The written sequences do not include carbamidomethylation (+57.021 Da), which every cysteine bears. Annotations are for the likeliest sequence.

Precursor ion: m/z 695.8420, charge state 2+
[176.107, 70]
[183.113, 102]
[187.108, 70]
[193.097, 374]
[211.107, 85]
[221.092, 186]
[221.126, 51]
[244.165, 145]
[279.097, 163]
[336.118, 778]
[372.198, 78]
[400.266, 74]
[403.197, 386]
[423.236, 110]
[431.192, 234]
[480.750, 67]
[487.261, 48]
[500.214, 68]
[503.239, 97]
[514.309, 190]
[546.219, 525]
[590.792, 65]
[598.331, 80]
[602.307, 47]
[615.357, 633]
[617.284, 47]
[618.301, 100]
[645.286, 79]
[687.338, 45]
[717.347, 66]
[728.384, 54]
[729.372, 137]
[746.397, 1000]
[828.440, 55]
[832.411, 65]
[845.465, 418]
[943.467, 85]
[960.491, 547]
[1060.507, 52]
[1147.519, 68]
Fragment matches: 183.11 = a2 | 193.10 = b2-H2O | 211.11 = b2 | 221.09 = int(GY) | 244.17 = y2 | 279.10 = int(YD) | 336.12 = int(GYD) | 372.20 = int(TNR) | 400.27 = y3 | 403.20 = a4 | 423.24 = y7++ | 431.19 = b4 | 480.75 = y8++ | 503.24 = int(MTNR) | 514.31 = y4 | 546.22 = b5 | 590.79 = y10++ | 598.33 = y5-NH3 | 615.36 = y5 | 645.29 = b6 | 728.38 = y6-H2O | 729.37 = y6-NH3 | 746.40 = y6 | 828.44 = y7-NH3 | 845.47 = y7 | 943.47 = y8-NH3 | 960.49 = y8 | 1147.52 = b10
Proposed peptide: (pyro)-QVGYDVMTNRPK (99%)
PTMs: cyclisation to pyroglutamate on the N-terminus; Calculated monoisotopic mass: 1389.6711 Da; Error: -1.2 ppm; Share of listed intensity explained: 90%; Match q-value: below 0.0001; Species: Ruegeria pomeroyi; Residues whose order the peaks leave open: Q1-V2, G3-Y4, P11-K12

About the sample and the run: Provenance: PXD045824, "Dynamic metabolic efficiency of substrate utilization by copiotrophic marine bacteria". Species listed for the study: Alteromonas macleodii and Ruegeria pomeroyi DSS-3. Conditions of this sample: strain: DSS-3; material: cells; medium: glucose + acetate. For digestion, trypsin was used. The experiment used Orbitrap Fusion as its mass spectrometer.